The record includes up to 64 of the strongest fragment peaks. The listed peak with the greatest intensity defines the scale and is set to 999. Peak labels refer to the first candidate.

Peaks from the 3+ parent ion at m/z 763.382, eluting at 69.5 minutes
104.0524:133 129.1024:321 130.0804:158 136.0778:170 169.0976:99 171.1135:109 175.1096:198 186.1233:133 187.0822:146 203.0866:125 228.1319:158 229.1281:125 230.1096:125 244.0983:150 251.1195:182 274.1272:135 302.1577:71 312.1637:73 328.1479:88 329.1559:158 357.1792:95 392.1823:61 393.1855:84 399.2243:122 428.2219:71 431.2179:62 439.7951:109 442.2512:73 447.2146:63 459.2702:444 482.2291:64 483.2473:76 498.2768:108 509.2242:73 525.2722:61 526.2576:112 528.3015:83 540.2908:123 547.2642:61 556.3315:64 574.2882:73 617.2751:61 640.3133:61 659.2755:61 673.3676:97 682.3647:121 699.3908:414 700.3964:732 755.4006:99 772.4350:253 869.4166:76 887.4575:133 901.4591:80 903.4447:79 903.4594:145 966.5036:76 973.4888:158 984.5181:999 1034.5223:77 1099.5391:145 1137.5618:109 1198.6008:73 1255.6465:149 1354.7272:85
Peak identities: 459.2702 [y4]; 574.2882 [y5]; 673.3676 [y6]; 772.4350 [y7]; 887.4575 [y8]; 984.5181 [y9]; 1099.5391 [y10]; 1198.6008 [y11]; 1255.6465 [y12]; 966.5036 [y19++]; 171.1135 [b2]; 228.1319 [b3]; 357.1792 [b4]; 229.1281 [y2-NH3]; 755.4006 [y7-NH3]; 617.2751 [b6-H2O]; 104.0524 [M immonium]
Proposed peptide: LGGEMFGGGKVGVDPDVVDNVAR
Match probability: 0.99
Lower-ranked matches: none close
PTMs: none
Molecular formula: C98H158N28O33S
Calculated monoisotopic mass: 2287.1267 Da
Intensity explained: 35%
Backbone bonds with an ion: 12 of 22
Protein: Uridylate kinase (pyrH, P59004)
Position in protein: 19-41
Taxon: Corynebacterium glutamicum
Observed mass: 2287.124 Da

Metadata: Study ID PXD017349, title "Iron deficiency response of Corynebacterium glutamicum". Sample source (organism): Corynebacterium glutamicum ATCC 13032. Sample details: strain: ATCC 13032; genotype: wild type; material: cells; medium: glucose minimal medium; time: late exponential phase; treatment: regular iron; dose: 36 µM iron. Proteolysis was carried out with trypsin. MS/MS acquired on TripleTOF 6600.